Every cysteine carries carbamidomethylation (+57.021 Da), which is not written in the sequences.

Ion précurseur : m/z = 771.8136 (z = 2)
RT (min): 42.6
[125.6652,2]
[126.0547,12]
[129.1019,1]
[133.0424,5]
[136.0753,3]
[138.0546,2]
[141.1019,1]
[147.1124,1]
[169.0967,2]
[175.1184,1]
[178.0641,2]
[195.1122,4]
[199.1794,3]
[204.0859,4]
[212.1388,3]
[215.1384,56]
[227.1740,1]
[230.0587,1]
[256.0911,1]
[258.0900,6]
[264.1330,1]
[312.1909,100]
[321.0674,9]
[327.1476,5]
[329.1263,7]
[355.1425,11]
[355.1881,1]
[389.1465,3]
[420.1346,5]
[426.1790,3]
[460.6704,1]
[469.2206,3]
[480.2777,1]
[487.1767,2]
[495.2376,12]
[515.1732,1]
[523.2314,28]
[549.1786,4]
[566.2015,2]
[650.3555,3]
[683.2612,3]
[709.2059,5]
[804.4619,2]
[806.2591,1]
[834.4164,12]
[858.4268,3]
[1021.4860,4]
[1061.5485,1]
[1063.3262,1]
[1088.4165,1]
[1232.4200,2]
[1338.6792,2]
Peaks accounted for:
215.1384  y2 +PV
312.1909  y3 +P
480.2777  y5 +PA
834.4164  y8 +PPC
321.0674  b2 +CC
420.1346  b3 +V
549.1786  b4 +E
709.2059  b5 +C
806.2591  b6 +P
133.0424  a1
141.1019  int(PA-CO)
169.0967  int(PA)
195.1122  int(PP)
258.0900  int(CP)
329.1263  int(CPA)
355.1425  int(CPP)
389.1465  int(CVE)
426.1790  int(PCPA)
515.1732  int(CPPC)
523.2314  int(PPCPA)
Likeliest peptide: CCVECPPCPAPPV
Conf.: almost certain
Modifications: only the fixed ones; Molecular formula: C63H99N17O20S4; Calculated monoisotopic mass: 1541.6135 Da; Matched intensity: 74%; Bonds covered: 8 of 12; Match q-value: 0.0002; Residues whose order the peaks leave open: P7-C8, P9-A10, P12-V13

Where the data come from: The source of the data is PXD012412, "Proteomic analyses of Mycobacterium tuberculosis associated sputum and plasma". Species listed for the study: Mycobacterium tuberculosis and Homo sapiens. Sample conditions: extract: FASP tryptic digest. The digest was prepared with trypsin. Fragmentation was carried out by HCD, with Q Exactive as the instrument.